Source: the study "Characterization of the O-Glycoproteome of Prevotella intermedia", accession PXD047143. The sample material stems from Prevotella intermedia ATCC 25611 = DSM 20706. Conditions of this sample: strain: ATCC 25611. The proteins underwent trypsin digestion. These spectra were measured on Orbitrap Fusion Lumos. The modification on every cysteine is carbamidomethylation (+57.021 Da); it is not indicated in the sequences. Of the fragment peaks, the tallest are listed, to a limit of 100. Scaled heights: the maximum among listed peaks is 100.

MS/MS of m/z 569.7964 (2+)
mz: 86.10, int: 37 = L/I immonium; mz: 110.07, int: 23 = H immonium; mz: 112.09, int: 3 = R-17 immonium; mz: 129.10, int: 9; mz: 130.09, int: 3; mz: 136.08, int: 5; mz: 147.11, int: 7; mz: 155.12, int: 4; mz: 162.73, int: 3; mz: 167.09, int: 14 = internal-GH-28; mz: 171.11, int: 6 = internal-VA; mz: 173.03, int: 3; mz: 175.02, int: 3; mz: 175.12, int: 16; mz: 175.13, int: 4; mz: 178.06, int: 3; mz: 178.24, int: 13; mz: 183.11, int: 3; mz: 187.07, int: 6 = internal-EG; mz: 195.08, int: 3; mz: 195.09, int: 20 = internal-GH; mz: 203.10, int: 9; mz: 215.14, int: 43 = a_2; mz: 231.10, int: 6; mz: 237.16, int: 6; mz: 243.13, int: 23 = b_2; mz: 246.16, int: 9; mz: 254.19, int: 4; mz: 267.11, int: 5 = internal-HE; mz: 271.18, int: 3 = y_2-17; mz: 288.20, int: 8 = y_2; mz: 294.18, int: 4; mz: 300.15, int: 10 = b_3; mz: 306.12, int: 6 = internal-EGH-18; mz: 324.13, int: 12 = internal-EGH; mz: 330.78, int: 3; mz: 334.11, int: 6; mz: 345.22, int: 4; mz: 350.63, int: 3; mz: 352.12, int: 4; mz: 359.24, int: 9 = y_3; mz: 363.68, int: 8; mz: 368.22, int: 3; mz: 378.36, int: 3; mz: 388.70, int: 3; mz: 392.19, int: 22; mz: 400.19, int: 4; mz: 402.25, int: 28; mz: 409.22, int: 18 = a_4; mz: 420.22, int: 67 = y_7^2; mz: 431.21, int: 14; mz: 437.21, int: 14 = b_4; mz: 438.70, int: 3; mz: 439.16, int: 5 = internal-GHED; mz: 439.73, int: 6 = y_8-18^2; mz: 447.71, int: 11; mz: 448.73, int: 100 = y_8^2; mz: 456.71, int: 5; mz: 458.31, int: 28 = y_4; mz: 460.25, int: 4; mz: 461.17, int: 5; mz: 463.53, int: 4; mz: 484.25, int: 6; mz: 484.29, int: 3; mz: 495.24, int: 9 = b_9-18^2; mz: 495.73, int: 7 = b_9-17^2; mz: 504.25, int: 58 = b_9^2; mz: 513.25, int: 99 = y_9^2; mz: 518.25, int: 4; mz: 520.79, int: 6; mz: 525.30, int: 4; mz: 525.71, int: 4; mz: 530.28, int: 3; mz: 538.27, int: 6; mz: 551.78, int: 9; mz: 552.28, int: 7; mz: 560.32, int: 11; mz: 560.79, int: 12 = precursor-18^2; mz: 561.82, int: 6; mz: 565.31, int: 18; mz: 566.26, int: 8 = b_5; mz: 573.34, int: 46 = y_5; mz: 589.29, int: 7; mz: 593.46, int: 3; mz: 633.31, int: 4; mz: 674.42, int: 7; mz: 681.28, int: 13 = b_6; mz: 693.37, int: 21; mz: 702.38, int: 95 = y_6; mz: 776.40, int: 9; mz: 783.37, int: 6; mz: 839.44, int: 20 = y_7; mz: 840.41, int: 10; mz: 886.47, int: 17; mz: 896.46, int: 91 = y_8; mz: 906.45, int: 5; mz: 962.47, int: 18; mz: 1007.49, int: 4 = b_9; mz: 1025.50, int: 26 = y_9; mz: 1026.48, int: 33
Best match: IEGHEDVARL (0.99)
Modified residues: none
Chemical formula: C48H79N15O17
Explained intensity: 67%
Bond coverage: 9 of 9
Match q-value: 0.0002
Order taken from the database: none